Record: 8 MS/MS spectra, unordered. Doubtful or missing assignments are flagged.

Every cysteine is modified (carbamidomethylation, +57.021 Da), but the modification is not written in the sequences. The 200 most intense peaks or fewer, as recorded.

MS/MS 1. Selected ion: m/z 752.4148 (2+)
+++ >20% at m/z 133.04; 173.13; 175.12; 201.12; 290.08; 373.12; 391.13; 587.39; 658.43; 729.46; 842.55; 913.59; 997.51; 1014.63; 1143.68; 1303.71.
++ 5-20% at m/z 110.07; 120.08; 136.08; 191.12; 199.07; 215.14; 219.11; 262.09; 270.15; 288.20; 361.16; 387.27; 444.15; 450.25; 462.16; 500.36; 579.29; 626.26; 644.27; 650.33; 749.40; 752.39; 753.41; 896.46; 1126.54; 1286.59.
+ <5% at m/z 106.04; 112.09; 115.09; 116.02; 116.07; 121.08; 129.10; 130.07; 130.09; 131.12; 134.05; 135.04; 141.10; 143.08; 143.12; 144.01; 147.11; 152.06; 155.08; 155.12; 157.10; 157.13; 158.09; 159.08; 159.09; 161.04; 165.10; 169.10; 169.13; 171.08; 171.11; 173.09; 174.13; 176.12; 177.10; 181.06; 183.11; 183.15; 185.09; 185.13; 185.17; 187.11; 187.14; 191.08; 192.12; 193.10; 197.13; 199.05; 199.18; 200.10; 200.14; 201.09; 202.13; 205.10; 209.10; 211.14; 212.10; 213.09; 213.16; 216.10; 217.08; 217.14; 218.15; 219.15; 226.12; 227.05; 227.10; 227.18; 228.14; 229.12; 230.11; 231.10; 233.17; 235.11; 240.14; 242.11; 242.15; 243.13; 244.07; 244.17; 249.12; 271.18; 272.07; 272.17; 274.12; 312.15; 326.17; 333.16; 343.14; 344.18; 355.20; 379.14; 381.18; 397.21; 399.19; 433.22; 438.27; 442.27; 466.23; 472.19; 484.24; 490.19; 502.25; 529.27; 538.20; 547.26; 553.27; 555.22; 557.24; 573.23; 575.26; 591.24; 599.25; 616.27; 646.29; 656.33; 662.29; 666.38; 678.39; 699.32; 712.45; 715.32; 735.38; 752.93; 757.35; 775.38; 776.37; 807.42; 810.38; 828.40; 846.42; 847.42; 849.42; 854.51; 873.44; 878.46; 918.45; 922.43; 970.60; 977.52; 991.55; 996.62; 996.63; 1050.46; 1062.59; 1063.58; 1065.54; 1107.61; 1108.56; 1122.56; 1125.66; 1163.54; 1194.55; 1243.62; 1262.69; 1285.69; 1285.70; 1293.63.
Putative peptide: SLCETALAASLVLR, near certain
Molecular formula: C64H114N18O21S
Observed mass: 1502.815 Da
Interpreted peaks:
mz,ion
729.46,y7
842.55,y8
1014.63,y10
913.59,y9
133.04,imm C(cam)
658.43,y6
1143.68,y11
173.13,a2
290.08,CE internal
1303.71,y12
175.12,y1
587.39,y5
391.13,CET internal
373.12,CET-H2O internal
201.12,b2
361.16,b3
262.09,CE-CO internal
288.20,y2
644.27,b6-H2O
500.36,y4
387.27,y3
462.16,CETA internal
573.23,b5-H2O
1125.66,y11-H2O
185.17,LV-CO internal
1285.70,y12-H2O
490.19,b4
213.16,LV internal
272.07,CE-H2O internal
213.09,ET-H2O internal
271.18,y2-NH3
591.24,b5
274.12,LC internal
662.29,b6
174.13,a2 13C
185.13,AL internal
158.09,y1-NH3
757.35,b7-H2O
183.11,b2-H2O
343.14,b3-H2O
173.09,TA internal
333.16,a3
155.08,TA-H2O internal
134.05,imm C(cam) 13C
157.13,AL-CO internal
828.40,b8-H2O
202.13,b2 13C
112.09,imm R-NH3
996.62,y10-H2O
231.10,ET internal
230.11,AAS internal
115.09,AA-CO internal
176.12,y1 13C
159.08,AS internal
143.08,AA internal
212.10,AAS-H2O internal
775.38,b7

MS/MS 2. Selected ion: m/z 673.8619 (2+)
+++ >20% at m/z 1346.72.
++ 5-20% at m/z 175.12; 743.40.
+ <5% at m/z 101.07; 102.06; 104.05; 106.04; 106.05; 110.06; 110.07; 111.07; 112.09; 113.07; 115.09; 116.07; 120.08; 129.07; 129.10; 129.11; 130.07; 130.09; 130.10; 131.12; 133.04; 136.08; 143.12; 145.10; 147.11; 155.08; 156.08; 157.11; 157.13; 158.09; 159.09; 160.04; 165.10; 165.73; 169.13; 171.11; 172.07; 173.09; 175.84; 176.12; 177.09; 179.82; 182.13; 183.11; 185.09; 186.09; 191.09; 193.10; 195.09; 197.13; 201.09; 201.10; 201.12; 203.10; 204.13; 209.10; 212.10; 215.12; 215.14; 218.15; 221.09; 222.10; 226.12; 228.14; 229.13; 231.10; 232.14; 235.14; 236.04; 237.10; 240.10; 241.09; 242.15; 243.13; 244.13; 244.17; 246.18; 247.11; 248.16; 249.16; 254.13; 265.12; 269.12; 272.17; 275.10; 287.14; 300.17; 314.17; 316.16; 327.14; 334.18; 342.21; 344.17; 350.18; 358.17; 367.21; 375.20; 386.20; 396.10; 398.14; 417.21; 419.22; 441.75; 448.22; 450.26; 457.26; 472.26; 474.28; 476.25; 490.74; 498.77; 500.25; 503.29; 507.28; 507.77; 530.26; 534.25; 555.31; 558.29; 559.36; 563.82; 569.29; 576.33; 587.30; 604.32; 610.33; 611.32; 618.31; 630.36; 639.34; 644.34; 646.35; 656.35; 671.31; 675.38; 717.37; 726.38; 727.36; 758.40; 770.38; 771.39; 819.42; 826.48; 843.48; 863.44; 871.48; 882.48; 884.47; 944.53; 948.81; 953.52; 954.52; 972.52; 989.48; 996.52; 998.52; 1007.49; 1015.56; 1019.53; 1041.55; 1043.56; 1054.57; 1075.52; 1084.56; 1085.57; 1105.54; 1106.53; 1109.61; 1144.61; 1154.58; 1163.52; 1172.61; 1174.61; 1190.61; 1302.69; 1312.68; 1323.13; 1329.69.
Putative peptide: GYLNRPGLTAER, very likely
Molecular formula: C58H95N19O18
Observed mass: 1345.709 Da
Interpreted peaks:
mz,ion
1346.72,p
175.12,y1
743.40,y7
1172.61,b11
221.09,b2
193.10,a2
996.52,y9-NH3
604.32,b5
158.09,y1-NH3
1144.61,a11
136.08,imm Y
112.09,imm R-NH3
882.48,y8-NH3
1043.56,b10
1109.61,y10-NH3
334.18,b3
972.52,b9
1015.56,a10
176.12,y1 13C
102.06,imm E
646.35,y6
954.52,b9-H2O
287.14,y2-NH3
157.11,y1-H2O
358.17,y3-NH3
576.33,a5
726.38,y7-NH3
441.75,y8-NH3²⁺
563.82,y10²⁺
871.48,b8
316.16,b3-H2O
587.30,b5-NH3
476.25,y4
944.53,a9
507.28,y9²⁺
450.26,y8²⁺
375.20,y3
758.40,b7
448.22,b4
498.77,y9-NH3²⁺
555.31,y10-NH3²⁺
843.48,a8
222.10,b2 13C

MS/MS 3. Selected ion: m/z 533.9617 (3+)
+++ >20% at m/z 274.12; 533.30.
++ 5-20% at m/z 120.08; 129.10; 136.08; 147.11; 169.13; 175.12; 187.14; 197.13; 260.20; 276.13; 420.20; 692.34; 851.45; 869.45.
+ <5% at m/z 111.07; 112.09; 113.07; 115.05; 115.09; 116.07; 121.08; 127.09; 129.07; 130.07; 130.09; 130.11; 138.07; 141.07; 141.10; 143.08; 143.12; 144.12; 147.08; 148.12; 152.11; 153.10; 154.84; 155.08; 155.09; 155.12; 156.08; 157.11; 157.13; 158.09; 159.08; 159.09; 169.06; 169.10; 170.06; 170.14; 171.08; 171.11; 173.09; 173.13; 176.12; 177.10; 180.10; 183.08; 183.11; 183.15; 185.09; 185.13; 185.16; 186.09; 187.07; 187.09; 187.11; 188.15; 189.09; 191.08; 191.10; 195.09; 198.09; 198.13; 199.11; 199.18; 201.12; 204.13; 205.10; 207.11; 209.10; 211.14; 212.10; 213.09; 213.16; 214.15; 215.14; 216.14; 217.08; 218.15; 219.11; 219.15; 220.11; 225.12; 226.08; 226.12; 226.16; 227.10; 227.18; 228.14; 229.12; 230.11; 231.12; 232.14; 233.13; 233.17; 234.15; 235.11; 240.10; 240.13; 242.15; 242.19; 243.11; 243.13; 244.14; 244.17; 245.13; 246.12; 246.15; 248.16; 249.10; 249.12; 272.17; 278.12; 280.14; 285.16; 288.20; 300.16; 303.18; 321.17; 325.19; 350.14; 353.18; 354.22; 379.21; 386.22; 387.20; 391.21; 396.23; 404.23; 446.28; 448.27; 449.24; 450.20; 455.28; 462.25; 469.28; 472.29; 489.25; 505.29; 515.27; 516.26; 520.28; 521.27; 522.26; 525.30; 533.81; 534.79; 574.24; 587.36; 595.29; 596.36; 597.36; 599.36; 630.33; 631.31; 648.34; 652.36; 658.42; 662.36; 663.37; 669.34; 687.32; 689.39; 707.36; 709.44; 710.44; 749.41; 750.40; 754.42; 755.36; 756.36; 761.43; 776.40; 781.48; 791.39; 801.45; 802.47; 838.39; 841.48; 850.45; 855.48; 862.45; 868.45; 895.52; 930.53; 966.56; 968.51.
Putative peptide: LELQLNQLQAQSSK, very likely
Molecular formula: C68H118N20O24
Observed mass: 1598.863 Da
Interpreted peaks:
mz,ion
147.11,y1
129.10,y1-H2O
215.14,a2
130.09,y1-NH3
597.36,b5
243.13,b2
631.31,y6-NH3
648.34,y6
321.17,y3
520.28,y5
216.14,a2 13C
630.33,y6-H2O
449.24,y4
130.11,y1-H2O 13C
234.15,y2
761.43,y7
148.12,y1 13C
225.12,y4²⁺

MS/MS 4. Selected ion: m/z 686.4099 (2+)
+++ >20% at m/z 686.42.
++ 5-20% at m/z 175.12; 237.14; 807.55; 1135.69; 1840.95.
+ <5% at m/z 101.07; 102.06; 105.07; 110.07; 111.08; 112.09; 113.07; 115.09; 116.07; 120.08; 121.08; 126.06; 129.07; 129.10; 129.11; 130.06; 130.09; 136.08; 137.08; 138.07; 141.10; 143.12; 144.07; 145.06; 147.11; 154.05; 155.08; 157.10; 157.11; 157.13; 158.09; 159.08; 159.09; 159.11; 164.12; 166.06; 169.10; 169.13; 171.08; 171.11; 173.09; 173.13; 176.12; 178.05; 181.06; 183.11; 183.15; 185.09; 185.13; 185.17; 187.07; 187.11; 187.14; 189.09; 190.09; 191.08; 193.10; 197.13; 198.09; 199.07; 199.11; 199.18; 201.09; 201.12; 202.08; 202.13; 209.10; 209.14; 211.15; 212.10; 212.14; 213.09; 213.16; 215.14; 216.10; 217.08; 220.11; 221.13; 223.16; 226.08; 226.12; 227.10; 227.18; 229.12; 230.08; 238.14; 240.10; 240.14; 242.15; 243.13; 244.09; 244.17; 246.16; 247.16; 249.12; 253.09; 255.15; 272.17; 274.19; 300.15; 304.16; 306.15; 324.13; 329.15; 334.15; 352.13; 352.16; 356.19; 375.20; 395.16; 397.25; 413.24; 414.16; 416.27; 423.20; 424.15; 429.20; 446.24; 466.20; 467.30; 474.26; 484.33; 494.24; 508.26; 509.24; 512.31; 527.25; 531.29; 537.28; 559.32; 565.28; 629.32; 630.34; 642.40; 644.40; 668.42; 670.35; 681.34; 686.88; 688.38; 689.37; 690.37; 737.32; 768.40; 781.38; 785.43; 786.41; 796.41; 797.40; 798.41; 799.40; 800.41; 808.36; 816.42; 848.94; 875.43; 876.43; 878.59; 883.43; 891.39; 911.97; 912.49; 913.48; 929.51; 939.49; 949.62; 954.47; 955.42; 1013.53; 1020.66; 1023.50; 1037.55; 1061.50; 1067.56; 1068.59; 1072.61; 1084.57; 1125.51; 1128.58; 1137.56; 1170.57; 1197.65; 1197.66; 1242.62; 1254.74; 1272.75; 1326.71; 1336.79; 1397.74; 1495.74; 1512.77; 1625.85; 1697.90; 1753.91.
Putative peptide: VHDAAAPLLPVLR, near certain
Molecular formula: C63H106N18O16
Observed mass: 1370.805 Da
Interpreted peaks:
mz,ion
1135.69,y11
807.55,y7
175.12,y1
237.14,b2
110.07,imm H
1020.66,y10
878.59,y8
949.62,y9
352.16,b3
1272.75,y12
494.24,b5
565.28,b6
209.14,a2
423.20,b4
484.33,y4
467.30,y4-NH3
158.09,y1-NH3
112.09,imm R-NH3
324.13,HDA internal
238.14,b2 13C
334.15,b3-H2O
537.28,a6
329.15,DAAA internal
176.12,y1 13C
157.11,y1-H2O
129.11,imm R
1254.74,y12-H2O
240.14,AAP internal
111.08,imm H 13C

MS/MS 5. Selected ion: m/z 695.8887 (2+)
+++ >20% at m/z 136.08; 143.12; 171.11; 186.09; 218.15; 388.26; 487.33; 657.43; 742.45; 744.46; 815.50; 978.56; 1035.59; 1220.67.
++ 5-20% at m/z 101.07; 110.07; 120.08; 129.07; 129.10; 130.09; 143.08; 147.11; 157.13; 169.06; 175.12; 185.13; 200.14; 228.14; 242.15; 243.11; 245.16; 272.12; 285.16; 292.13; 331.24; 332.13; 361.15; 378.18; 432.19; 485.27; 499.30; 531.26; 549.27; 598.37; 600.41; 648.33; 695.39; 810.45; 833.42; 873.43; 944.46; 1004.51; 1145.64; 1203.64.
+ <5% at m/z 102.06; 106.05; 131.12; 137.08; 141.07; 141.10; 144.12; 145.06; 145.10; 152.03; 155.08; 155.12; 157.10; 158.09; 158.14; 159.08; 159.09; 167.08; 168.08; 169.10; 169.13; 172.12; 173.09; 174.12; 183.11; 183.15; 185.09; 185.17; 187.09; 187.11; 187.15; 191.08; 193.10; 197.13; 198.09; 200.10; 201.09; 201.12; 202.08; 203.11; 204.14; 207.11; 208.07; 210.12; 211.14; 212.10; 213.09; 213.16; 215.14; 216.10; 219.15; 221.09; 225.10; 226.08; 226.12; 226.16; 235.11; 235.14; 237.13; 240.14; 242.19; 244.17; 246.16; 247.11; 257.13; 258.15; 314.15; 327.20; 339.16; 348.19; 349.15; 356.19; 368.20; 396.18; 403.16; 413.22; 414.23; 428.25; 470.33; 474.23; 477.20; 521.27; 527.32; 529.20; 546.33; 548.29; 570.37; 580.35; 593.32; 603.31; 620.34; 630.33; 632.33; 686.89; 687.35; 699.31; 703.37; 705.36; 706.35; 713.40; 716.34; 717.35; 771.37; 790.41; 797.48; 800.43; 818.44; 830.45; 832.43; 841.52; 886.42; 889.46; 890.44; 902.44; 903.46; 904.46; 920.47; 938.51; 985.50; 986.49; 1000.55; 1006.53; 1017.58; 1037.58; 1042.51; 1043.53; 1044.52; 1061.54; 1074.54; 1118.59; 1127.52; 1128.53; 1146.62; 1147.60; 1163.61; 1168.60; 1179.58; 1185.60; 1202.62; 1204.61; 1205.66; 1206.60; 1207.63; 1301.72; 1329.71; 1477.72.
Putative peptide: AVGQGYASGLVGIAK, near certain
Molecular formula: C62H103N17O19
Observed mass: 1389.763 Da
Interpreted peaks:
mz,ion
143.12,a2
1035.59,y11
815.50,y9
171.11,b2
744.46,y8
388.26,y4
186.09,GQ internal
218.15,y2
1220.67,y13
978.56,y10
136.08,imm Y
657.43,y7
487.33,y5
243.11,GQG internal
129.10,y1-H2O
101.07,imm Q
1145.64,y12-H2O
147.11,y1
157.13,IA-CO internal
228.14,b3
185.13,IA internal
1203.64,y13-NH3
292.13,GYA internal
242.15,GIA internal
331.24,y3
600.41,y6
285.16,VGQ internal
200.14,a3
130.09,y1-NH3
356.19,b4
904.46,b10
144.12,a2 13C
221.09,GY internal
193.10,GY-CO internal
258.15,SGL internal
141.07,AS-H2O internal
339.16,b4-NH3
349.15,QGY internal
158.09,GQ-CO internal
201.12,y2-NH3
686.89,p-H2O²⁺
172.12,b2 13C
235.11,YA internal
413.22,b5
157.10,VG internal
240.14,SGL-H2O internal
216.10,ASG internal
213.16,LV internal
185.17,LV-CO internal
207.11,YA-CO internal
1017.58,y11-H2O
1301.72,y14-H2O
198.09,ASG-H2O internal
1146.62,y12-NH3
716.34,b8-H2O
219.15,y2 13C
137.08,imm Y 13C
210.12,b3-H2O
158.14,IA-CO internal 13C
986.49,b11-NH3
145.06,SG internal
159.08,AS internal
187.09,GQ internal 13C

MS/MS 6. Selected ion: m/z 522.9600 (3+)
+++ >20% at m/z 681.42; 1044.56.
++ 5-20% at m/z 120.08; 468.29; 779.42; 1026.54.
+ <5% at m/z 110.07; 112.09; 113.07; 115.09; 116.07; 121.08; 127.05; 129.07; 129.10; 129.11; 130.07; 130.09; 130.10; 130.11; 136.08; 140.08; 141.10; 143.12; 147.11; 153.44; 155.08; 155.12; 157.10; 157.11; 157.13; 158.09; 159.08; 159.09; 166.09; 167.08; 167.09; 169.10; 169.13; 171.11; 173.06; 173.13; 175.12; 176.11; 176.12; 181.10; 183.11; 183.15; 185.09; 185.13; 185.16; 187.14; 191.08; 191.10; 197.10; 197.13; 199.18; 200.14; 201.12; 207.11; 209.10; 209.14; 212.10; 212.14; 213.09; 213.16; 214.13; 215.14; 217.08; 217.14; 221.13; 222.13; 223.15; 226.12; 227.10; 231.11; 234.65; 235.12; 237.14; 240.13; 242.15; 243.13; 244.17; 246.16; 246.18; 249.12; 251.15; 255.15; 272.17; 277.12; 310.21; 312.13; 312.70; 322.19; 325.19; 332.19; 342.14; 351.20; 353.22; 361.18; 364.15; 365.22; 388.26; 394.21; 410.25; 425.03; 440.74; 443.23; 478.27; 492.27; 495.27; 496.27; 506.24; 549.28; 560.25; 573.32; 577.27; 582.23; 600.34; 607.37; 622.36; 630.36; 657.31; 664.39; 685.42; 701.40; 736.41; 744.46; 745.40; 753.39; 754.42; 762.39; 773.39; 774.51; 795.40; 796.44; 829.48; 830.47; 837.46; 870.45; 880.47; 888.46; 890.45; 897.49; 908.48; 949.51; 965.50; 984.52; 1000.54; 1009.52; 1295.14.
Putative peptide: NPPTVIMLAGLQGAGK, toss-up
Observed mass: 1565.858 Da
Interpreted peaks:
mz,ion
129.10,y1-H2O
622.36,b6
701.40,y8
130.09,y1-NH3
147.11,y1
332.19,y4
212.10,b2
630.36,y7
753.39,b7
443.23,y5-NH3
351.20,y8²⁺

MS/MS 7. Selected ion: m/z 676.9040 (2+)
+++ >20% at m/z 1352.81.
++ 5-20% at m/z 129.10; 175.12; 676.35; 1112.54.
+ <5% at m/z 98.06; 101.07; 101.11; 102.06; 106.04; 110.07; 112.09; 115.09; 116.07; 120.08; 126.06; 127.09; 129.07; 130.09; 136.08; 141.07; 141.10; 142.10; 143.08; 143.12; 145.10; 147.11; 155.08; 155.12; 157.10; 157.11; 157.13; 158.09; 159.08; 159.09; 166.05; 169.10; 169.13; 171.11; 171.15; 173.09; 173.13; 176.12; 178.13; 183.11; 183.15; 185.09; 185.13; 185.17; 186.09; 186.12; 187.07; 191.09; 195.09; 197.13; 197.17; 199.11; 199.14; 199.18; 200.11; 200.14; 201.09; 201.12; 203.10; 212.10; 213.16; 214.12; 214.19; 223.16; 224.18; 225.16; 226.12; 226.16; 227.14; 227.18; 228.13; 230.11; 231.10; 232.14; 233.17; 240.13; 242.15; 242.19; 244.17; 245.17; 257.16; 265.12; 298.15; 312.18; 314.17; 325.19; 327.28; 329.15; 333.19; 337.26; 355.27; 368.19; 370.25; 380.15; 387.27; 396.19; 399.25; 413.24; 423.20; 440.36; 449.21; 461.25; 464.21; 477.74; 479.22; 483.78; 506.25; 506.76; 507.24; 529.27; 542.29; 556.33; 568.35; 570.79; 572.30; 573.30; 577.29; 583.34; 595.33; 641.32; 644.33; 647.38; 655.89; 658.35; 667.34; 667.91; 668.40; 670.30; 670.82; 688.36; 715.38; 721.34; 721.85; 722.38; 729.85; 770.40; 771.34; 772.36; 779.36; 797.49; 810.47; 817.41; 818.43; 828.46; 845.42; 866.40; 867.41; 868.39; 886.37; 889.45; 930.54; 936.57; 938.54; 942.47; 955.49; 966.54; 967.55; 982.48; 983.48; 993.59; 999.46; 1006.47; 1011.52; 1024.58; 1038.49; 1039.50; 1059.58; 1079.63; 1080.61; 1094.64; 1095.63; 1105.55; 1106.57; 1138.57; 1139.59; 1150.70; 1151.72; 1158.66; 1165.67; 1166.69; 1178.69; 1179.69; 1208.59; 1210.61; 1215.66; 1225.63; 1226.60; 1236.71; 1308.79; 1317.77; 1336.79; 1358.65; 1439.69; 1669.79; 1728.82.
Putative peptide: VAATGRPLAELVR, very likely
Molecular formula: C59H105N19O17
Observed mass: 1351.793 Da
Interpreted peaks:
mz,ion
1352.81,p
175.12,y1
797.49,y7
171.11,b2
966.54,b10
556.33,b6
387.27,y3
143.12,a2
1178.69,b12
993.59,y9-NH3
1079.63,b11
1150.70,a12
242.15,b3
257.16,y2-NH3
1094.64,y10-NH3
325.19,b4-H2O
1165.67,y11-NH3
112.09,imm R-NH3
158.09,y1-NH3
483.78,b10²⁺
102.06,imm E
1236.71,y12-NH3
938.54,a10
370.25,y3-NH3
176.12,y1 13C
399.25,y7²⁺
583.34,y11-NH3²⁺
157.11,y1-H2O
936.57,y8-NH3

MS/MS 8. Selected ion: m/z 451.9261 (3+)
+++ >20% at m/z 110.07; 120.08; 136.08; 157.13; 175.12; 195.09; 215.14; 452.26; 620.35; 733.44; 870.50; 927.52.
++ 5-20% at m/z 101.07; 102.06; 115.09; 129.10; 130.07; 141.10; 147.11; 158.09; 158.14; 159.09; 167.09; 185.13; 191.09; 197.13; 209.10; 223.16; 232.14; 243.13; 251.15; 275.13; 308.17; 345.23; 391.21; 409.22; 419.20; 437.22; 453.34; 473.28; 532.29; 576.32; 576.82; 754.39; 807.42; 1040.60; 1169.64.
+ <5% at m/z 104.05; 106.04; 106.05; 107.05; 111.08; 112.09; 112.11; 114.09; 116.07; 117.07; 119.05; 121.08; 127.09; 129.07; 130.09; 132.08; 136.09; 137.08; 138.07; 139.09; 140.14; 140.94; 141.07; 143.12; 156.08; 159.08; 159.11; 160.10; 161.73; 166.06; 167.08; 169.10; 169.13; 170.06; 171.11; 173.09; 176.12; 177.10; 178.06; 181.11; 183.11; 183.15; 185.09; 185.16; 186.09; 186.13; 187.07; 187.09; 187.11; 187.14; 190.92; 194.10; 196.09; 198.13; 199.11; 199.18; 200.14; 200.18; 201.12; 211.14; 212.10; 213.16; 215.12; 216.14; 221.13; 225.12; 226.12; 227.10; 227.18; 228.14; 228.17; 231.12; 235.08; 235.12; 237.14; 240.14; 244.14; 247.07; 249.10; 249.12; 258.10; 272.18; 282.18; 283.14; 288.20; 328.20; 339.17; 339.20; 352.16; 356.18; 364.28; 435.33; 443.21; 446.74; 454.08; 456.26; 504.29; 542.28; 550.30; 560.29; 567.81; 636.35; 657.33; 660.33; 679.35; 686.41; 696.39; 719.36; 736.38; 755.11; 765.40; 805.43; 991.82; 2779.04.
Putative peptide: AIEIGHIFQLGR, near certain
Molecular formula: C62H100N18O16
Observed mass: 1352.756 Da
Interpreted peaks:
mz,ion
157.13,a2
620.35,y5
733.44,y6
110.07,imm H
927.52,y8
120.08,imm F
215.14,IE-CO internal
175.12,y1
195.09,GH internal
870.50,y7
185.13,b2
576.32,y10-H2O²⁺
308.17,IGH internal
473.28,y4
437.22,EIGH internal
167.09,GH-CO internal
345.23,y3
576.82,y10-H2O²⁺ 13C
158.14,a2 13C
232.14,y2
1040.60,y9
1169.64,y10
223.16,HI-CO internal
102.06,imm E
158.09,y1-NH3
243.13,IE internal
251.15,HI internal
101.07,imm Q
112.09,imm R-NH3
456.26,y4-NH3
328.20,y3-NH3
143.12,IG-CO internal
176.12,y1 13C
225.12,IE-H2O internal
111.08,imm H 13C
171.11,IG internal
216.14,IE-CO internal 13C
215.12,y2-NH3
121.08,imm F 13C
186.13,b2 13C
196.09,GH internal 13C

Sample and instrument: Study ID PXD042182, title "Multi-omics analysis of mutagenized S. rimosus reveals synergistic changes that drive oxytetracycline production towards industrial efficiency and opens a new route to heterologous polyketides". The biological material was derived from Streptomyces rimosus subsp. rimosus. Digestion: trypsin. MS used: Q Exactive HF. Fragment m/z values are singly charged equivalents where a charge could be assigned, and as recorded otherwise.